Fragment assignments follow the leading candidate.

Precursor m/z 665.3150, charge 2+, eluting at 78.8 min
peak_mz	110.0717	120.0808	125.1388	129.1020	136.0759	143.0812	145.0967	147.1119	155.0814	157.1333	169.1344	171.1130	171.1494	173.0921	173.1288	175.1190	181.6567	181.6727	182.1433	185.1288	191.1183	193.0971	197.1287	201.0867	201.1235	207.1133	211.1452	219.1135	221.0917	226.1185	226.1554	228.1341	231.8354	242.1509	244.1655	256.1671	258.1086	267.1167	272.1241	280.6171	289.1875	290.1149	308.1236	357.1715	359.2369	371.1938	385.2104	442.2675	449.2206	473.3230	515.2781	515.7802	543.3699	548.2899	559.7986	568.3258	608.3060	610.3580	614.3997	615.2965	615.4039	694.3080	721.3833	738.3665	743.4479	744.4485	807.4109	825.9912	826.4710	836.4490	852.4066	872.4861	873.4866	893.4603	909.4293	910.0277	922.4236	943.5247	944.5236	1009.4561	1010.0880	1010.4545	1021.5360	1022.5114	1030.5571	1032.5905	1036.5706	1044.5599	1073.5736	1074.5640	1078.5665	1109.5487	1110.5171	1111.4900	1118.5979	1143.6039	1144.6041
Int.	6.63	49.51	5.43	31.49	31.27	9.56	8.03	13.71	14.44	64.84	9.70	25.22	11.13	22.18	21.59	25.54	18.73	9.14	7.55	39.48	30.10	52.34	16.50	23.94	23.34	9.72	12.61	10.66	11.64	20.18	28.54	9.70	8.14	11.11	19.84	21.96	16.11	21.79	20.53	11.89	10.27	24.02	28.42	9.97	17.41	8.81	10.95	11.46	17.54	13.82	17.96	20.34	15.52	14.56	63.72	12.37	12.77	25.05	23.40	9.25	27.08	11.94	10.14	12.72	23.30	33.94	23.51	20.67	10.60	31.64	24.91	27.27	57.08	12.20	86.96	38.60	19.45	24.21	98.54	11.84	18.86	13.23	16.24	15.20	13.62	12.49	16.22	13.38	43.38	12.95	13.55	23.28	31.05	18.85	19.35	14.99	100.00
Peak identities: y1 at 147.1119, y3 at 289.1875, y4 at 449.2206, y5 at 548.2899, y6 at 738.3665, y7 at 852.4066, y8 at 909.4293, y9 at 1022.5114, y10 at 1109.5487, b2 at 221.0917, b3 at 308.1236, y1-H2O at 129.1020, y2-NH3 at 201.1235, b3-H2O at 290.1149, a2 at 193.0971, imm. Y at 136.0759
Candidate: GYSLGNW[+3.9949]VC[+57.0215]AAK (0.90)
PTMs: oxidation to kynurenine on W7 and carbamidomethylation on C9
Theoretical neutral mass: 1328.6183 Da
Error: -2.2 ppm
Explained intensity: 19%
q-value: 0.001
Source protein: Lysozyme C (LYZ, P00698)
Position in protein: 40-51
Neutral mass: 1328.615 Da

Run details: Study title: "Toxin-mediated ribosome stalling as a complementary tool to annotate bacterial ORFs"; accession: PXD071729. Species: Mycobacterium tuberculosis H37Rv. Proteins were digested with trypsin. Acquisition instrument: Orbitrap Eclipse.